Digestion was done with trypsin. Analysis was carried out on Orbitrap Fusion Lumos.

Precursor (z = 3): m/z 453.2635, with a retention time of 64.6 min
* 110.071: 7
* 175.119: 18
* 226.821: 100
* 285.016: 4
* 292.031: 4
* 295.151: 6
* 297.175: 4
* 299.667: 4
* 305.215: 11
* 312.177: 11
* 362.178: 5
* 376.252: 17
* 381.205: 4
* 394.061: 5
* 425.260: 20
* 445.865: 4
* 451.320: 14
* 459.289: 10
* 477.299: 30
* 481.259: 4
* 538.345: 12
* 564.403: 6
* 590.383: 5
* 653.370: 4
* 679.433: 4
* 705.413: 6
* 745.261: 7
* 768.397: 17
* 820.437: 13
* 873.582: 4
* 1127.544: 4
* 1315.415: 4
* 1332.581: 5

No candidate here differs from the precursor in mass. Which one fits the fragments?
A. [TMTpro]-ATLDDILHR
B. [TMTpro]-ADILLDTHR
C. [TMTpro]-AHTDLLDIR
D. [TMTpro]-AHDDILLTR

It is A, [TMTpro]-ATLDDILHR. Matched b and y ions per candidate: 11 for A, 3 for B, 2 for C and 2 for D.

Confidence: high, 99%
Ions assigned: 110.071 [imm. H], 175.119 [y1], 295.151 [y2-NH3], 305.215 [tag ion], 312.177 [y2], 376.252 [b1], 425.260 [y3], 459.289 [b2-H2O], 477.299 [b2], 538.345 [y4], 590.383 [b3], 653.370 [y5], 705.413 [b4], 768.397 [y6], 820.437 [b5]